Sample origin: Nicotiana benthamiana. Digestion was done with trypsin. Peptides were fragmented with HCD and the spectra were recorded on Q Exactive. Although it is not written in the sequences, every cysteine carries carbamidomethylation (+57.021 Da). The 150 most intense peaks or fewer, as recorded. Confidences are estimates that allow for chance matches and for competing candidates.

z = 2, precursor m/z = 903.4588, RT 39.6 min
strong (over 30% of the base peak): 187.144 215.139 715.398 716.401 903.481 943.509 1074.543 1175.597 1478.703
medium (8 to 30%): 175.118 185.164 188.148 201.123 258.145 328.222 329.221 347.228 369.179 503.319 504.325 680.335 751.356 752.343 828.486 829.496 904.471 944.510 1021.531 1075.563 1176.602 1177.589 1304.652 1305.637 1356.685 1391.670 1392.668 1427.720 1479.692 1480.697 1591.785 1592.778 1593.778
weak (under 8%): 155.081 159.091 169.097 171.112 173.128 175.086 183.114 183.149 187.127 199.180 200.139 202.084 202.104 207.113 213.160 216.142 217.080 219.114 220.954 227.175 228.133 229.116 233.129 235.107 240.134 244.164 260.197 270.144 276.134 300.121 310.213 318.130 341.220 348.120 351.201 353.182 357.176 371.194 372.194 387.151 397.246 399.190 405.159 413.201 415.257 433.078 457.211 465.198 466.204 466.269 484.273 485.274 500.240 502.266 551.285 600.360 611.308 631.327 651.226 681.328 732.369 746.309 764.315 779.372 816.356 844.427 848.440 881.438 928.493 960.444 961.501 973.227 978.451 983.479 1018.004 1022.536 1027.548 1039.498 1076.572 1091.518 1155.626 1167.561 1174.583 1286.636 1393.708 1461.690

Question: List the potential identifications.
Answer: TILSSETMDIPDGVSIK [fairly confident]

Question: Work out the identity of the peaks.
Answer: 173.128: internal-LS-CO, 183.114: internal-LS-H2O, 187.144: a2, 188.148: a2 M+1, 199.180: internal-IL-CO, 201.123: internal-LS, 215.139: b2, 216.142: b2 M+1, 217.080: internal-SE, 227.175: internal-IL, 229.116: internal-DI, 260.197: y2, 300.121: internal-SET-H2O, 310.213: b3-H2O, 318.130: internal-SET, 328.222: b3, 329.221: y3-H2O, 347.228: y3, 348.120: internal-TMD, 369.179: internal-PDGV, 397.246: b4-H2O, 405.159: internal-SSET, 415.257: b4, 457.211: internal-MDIP, 484.273: b5-H2O, 503.319: y5, 504.325: y5 M+1, 631.327: b6, 715.398: y7, 716.401: y7 M+1, 828.486: y8, 829.496: y8 M+1, 844.427: y16-NH3++, 943.509: y9, 944.510: y9 M+1, 978.451: b9, 1074.543: y10, 1091.518: b10, 1175.597: y11, 1176.602: y11 M+1, 1286.636: y12-H2O, 1304.652: y12, 1391.670: y13, 1392.668: y13 M+1, 1461.690: y14-NH3, 1478.703: y14, 1591.785: y15, 1592.778: y15 M+1, 1593.778: y15 M+2

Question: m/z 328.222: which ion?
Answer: The ion observed at m/z 328.222 is b3. It represents the first 3 residues (TIL), charge 1+.

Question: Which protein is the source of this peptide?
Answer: 60S ribosomal protein L9-1 (LOC104248939, A0A1U7YNN3, Nicotiana sylvestris), residues 3 to 19.

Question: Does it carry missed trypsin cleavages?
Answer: None present.